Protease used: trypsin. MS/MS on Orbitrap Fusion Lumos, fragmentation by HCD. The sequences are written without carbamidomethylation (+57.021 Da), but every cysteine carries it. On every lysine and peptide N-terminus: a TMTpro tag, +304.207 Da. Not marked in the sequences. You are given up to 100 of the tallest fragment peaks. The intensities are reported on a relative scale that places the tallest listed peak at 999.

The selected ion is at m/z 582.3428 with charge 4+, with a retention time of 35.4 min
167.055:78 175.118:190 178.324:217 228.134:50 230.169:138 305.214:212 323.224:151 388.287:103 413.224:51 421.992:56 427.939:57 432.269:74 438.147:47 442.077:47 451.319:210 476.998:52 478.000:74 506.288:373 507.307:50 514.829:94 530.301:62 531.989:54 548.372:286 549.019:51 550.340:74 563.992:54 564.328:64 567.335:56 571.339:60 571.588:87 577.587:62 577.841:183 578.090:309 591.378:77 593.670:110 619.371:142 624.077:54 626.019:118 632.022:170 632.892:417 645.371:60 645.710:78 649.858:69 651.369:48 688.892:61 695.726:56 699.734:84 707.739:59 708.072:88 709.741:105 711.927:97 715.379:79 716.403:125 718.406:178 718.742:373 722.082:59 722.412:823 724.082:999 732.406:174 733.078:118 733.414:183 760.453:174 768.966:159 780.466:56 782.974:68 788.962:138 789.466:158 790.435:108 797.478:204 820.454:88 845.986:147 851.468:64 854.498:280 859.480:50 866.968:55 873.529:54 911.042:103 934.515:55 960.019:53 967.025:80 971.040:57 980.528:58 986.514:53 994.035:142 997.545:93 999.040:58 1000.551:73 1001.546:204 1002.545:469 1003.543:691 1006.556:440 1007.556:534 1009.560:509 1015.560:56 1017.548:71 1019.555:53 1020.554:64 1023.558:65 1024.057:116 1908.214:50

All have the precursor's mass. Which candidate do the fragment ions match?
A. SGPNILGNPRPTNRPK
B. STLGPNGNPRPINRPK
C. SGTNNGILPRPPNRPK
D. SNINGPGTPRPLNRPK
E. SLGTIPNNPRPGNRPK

Option: D; peptide: SNINGPGTPRPLNRPK.

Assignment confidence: 0.99
Identified fragments:
mz,ion
305.214,intact tag
427.939,y8 3+
451.319,y1
506.288,b2
514.829,y6 2+
531.989,y12 3+
548.372,y2
577.841,prec-H2O 4+
578.090,prec-NH3 4+
591.378,a3
593.670,b14 3+
619.371,b3
626.019,b15 3+
632.892,y8-NH3 2+
645.710,y15 3+
649.858,b10 2+
711.927,y10-NH3 2+
733.414,b4
760.453,y11-NH3 2+
768.966,y11 2+
788.962,y12-NH3 2+
789.466,y12-NH3 2+ iso1
790.435,b5
797.478,y12 2+
845.986,y13-NH3 2+
854.498,y13 2+
911.042,y14 2+